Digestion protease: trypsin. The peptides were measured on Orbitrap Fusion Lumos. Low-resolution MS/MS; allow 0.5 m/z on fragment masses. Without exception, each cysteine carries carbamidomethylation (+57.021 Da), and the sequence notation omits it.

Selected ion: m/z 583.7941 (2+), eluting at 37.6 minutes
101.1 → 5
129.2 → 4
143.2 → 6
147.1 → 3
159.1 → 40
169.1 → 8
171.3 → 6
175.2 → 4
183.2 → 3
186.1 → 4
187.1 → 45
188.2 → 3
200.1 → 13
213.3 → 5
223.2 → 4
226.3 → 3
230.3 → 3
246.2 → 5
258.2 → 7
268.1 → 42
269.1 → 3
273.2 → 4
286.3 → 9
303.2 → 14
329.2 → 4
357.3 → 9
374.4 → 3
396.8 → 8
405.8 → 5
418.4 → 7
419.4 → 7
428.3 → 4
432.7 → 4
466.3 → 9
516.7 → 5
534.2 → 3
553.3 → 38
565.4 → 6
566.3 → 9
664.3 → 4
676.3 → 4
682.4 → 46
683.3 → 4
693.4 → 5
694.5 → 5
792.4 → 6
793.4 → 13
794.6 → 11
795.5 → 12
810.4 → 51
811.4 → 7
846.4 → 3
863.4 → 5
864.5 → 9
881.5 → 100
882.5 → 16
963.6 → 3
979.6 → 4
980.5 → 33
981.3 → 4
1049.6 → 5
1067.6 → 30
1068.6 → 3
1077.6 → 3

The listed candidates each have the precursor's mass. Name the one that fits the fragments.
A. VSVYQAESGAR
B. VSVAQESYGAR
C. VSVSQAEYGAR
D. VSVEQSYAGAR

B, namely VSVAQESYGAR. Ion types: b and y; matched: 10 for A, 16 for B, 12 for C and 13 for D.

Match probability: 99%
Assignments: 159.1: a2, 169.1: b2-H2O, 175.2: y1, 187.1: b2, 246.2: y2, 258.2: a3, 268.1: b3-H2O, 286.3: b3, 303.2: y3, 329.2: a4, 357.3: b4, 396.8: y7-H2O²⁺, 405.8: y7²⁺, 466.3: y4, 553.3: y5, 664.3: y6-H2O, 682.4: y6, 792.4: y7-H2O, 793.4: y7-NH3, 810.4: y7, 811.4: y7 iso1, 846.4: b8-H2O, 863.4: y8-H2O, 864.5: b8, 881.5: y8, 882.5: y8 iso1, 980.5: y9, 981.3: y9 iso1, 1049.6: y10-H2O, 1067.6: y10, 1068.6: y10 iso1